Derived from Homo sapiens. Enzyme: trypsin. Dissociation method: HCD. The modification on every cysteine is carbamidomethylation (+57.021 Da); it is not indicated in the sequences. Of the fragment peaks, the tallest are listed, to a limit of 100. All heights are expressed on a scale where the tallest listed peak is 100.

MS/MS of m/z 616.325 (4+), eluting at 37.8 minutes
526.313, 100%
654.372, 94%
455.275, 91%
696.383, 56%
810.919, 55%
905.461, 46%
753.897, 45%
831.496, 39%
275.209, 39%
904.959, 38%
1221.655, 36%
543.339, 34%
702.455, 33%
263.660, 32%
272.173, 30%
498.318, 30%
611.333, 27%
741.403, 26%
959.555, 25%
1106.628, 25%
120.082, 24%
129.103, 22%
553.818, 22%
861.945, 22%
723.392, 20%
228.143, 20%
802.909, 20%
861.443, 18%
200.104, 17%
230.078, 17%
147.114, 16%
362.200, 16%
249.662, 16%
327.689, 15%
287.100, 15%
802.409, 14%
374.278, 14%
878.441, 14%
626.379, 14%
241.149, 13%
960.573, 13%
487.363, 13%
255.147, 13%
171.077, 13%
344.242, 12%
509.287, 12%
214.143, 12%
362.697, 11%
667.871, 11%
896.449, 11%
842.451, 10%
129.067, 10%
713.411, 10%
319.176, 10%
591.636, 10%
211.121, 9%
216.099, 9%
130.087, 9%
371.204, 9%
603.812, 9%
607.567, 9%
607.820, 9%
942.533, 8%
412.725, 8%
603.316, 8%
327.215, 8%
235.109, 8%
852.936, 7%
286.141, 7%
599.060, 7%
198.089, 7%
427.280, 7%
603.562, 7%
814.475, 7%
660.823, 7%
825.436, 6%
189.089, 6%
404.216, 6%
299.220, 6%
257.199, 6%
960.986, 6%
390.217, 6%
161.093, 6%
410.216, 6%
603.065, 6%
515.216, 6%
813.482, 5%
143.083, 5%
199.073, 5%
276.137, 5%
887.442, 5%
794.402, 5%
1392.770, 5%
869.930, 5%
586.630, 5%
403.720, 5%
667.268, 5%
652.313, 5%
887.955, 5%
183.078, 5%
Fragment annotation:
- 147.114: y1
- 275.209: y2
- 374.278: y3
- 487.363: y4
- 702.455: y6
- 831.496: y7
- 959.555: y8
- 1106.628: y9
- 553.818: y9^2+
- 1221.655: y10
- 611.333: y10^2+
- 667.871: y11^2+
- 696.383: y12^2+
- 753.897: y13^2+
- 810.919: y14^2+
- 861.443: y15^2+
- 904.959: y16^2+
- 228.143: b2
- 327.215: b3
- 455.275: b4
- 526.313: b5
- 263.660: b5^2+
- 654.372: b6
- 327.689: b6^2+
- 741.403: b7
- 371.204: b7^2+
- 842.451: b8
- 129.103: y1-H2O
- 130.087: y1-NH3
- 257.199: y2-H2O
- 813.482: y7-H2O
- 814.475: y7-NH3
- 942.533: y8-NH3
- 802.409: y14-NH3^2+
- 852.936: y15-NH3^2+
- 896.449: y16-NH3^2+
- 211.121: b2-NH3
- 509.287: b5-NH3
- 255.147: b5-NH3^2+
- 319.176: b6-NH3^2+
- 723.392: b7-H2O
- 362.200: b7-H2O^2+
- 362.697: b7-NH3^2+
- 412.725: b8-H2O^2+
- 299.220: a3
- 427.280: a4
- 498.318: a5
- 626.379: a6
- 713.411: a7
- 161.093: int. ST-CO
- 171.077: int. ST-H2O
- 189.089: int. ST
- 198.089: int. QS-H2O
- 200.104: int. QA
- 216.099: int. QS
- 230.078: int. ND
- 276.137: int. FQ
- 286.141: int. DGL
- 287.100: int. NDG
- 120.082: immonium F
- 802.909: y14-NH3^2+ isotope
- 861.945: y15^2+ isotope
- 905.461: y16^2+ isotope
Proposed peptides:
- ARVQAQSTNDGLDFQESQLVKK | secure
PTMs: none | Formula: C104H172N32O37 | Calculated monoisotopic mass: 2461.2561 Da | Bonds covered: 19 of 21 | Protein match: Sialidase-2 (NEU2, Q9Y3R4) | Location: 242-263 | Species: Homo sapiens | Observed mass: 2461.271 Da | Stretches of unproven order: A1-R2, S17-Q18